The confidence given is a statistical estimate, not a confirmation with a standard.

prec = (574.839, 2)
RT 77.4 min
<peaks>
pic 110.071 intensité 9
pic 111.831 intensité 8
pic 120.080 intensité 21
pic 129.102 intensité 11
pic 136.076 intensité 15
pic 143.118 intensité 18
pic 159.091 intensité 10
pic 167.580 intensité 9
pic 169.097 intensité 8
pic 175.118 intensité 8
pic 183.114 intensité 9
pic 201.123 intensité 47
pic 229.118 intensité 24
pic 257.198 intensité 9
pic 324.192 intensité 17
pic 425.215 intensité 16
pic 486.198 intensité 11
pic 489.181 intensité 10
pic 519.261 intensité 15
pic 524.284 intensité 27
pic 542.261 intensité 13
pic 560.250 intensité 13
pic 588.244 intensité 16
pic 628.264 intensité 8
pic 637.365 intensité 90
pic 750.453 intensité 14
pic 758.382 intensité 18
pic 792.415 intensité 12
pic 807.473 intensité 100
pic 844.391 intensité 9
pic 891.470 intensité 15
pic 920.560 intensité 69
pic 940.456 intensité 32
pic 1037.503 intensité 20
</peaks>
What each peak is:
y1 +R 175.12
y3 +SY 425.22
y4 +V 524.28
y5 +L 637.37
y6 +I 750.45
y7 +G 807.47
y8 +L 920.56
b2 +EV 229.12
b3-18 324.19
a2 201.12
Imm-Y 136.08
Candidate: EVLGILVSYR
Match confidence: confident
Close rivals: none
Mods: none | Elemental formula: C53H89N13O15 | Backbone bonds with an ion: 7 of 9 | Source protein: Beta-arrestin-2 (Arrb2, P29067) | Protein's organism: Rattus norvegicus | Measured neutral mass: 1147.663 Da | Residues the ladder does not order: E1-V2, S8-Y9

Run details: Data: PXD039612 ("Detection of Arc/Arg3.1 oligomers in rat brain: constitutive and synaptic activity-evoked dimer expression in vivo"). Taxon: Rattus norvegicus. The study asks whether Arc/Arg3.1 forms oligomers in mammalian brain, using in situ crosslinking, Arc immunoprecipitation and SDS-PAGE. Gel bands matching Arc monomer, dimer or oligomer sizes were excised and analysed by LC-MS/MS to confirm Arc in them. Dentate gyrus tissue after LTP induction in rats was compared with contralateral control tissue by immunoblotting. Digestion protease: trypsin. Setup: Orbitrap Exploris 480, HCD.